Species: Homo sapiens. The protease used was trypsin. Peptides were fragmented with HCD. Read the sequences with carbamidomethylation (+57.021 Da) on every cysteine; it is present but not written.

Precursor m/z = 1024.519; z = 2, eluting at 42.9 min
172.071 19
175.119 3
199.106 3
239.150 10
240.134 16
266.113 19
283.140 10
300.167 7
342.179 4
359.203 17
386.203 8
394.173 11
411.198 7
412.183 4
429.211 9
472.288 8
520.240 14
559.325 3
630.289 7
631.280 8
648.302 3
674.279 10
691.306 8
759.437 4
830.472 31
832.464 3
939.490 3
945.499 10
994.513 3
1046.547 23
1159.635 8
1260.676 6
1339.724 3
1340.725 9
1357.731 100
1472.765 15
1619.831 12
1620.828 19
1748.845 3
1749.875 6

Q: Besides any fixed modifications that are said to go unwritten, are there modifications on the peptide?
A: Yes. Modification list: carbamylation on the N-terminus.

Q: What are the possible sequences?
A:
1) (+43.01)-QKEFDPTITDASLSLPSR, probability 99%

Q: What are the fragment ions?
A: b1 172.071; y1 175.119; internal-PT 199.106; b2-NH3 283.140; b2 300.167; y3-NH3 342.179; y3 359.203; b3-H2O 411.198; b3-NH3 412.183; b3 429.211; y4 472.288; internal-KEFD 520.240; y5 559.325; b5-NH3 674.279; b5 691.306; y7 759.437; y8 830.472; y9 945.499; y10 1046.547; y11 1159.635; y12 1260.676; y13-H2O 1339.724; y13 1357.731; y14 1472.765; y15 1619.831; y15 M+1 1620.828

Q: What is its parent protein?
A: Caldesmon (CALD1, Q05682), residues 118 to 135.

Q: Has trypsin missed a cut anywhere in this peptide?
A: The chain stayed uncut after K2, which makes 1.